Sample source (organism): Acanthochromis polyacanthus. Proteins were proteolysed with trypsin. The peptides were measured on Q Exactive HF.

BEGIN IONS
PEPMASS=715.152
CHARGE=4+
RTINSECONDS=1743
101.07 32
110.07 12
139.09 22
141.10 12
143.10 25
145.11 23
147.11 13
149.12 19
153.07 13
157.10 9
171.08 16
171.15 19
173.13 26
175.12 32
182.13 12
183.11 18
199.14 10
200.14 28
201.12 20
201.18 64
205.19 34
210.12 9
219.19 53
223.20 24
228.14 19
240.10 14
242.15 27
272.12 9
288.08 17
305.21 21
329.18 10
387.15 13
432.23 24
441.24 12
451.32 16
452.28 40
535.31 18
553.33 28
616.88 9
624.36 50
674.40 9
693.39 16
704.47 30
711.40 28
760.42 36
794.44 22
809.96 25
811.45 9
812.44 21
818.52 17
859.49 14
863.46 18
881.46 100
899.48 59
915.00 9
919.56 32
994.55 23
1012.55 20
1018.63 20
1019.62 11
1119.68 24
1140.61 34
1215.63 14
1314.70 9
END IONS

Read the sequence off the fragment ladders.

The uncharged mass of the precursor at m/z 715.152 (4+) is 2856.579 Da.

y fragments, read from the C-terminus, starting with one water and one proton (19.018):
y1 175.12: +156.10 = R
y3 704.47: +529.35 = tentatively K(+304.21) + P, order unknown
y4 818.52: +114.05 = N
y5 919.56: +101.04 = T
y6 1018.63: +99.07 = V
y7 1119.68: +101.05 = T
Delta (MH+ - last y): 1737.91 = a gap of unknown composition

b ladder as read from the N-terminus, with a proton (1.007) as the base:
b1 452.28: +451.27 = F with the terminal +304.21
b2 553.33: +101.05 = T
b3 624.36: +71.03 = A
b4 711.40: +87.04 = S
b5 812.44: +101.04 = T
b6 899.48: +87.04 = S
b7 1012.55: +113.07 = L/I
b8 1140.61: +128.06 = Q

Given the precursor mass, the b ion at 1140.61 and the y ion at 1119.68 break bonds that are 598.30 apart: a gap of unknown composition

Together the steps give [iTRAQ8plex]-FTASTSLQ{598.30}TVTN{529.35}R, with each open stretch written as its mass. L = Leu or Ile.

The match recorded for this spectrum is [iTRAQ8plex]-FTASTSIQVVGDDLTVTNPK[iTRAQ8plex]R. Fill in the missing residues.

598.30 Da is VVGDDL, whose residues add up to 598.296.
529.35 Da is PK[iTRAQ8plex], whose residues add up to 529.353.
The peptide's calculated mass is 2856.581 Da.

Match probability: 0.99
Fragment assignments: 175.12 is y1 | 704.47 is y3 | 818.52 is y4 | 919.56 is y5 | 1018.63 is y6 | 1119.68 is y7 | 616.88 is y8++ | 674.40 is y9++ | 760.42 is y11++ | 809.96 is y12++ | 859.49 is y13++ | 452.28 is b1 | 553.33 is b2 | 624.36 is b3 | 711.40 is b4 | 812.44 is b5 | 899.48 is b6 | 1012.55 is b7 | 1140.61 is b8 | 915.00 is y14-NH3++ | 535.31 is b2-H2O | 693.39 is b4-H2O | 794.44 is b5-H2O | 881.46 is b6-H2O | 994.55 is b7-H2O | 157.10 is VG internal | 171.15 is VV-CO internal | 173.13 is SI-CO internal | 183.11 is SI-H2O internal | 199.14 is VV internal | 200.14 is QV-CO internal | 201.12 is SI internal | 228.14 is QV internal | 242.15 is IQ internal | 272.12 is VGD internal | 288.08 is GDD internal | 329.18 is SIQ internal | 387.15 is VGDD internal | 101.07 is imm. Q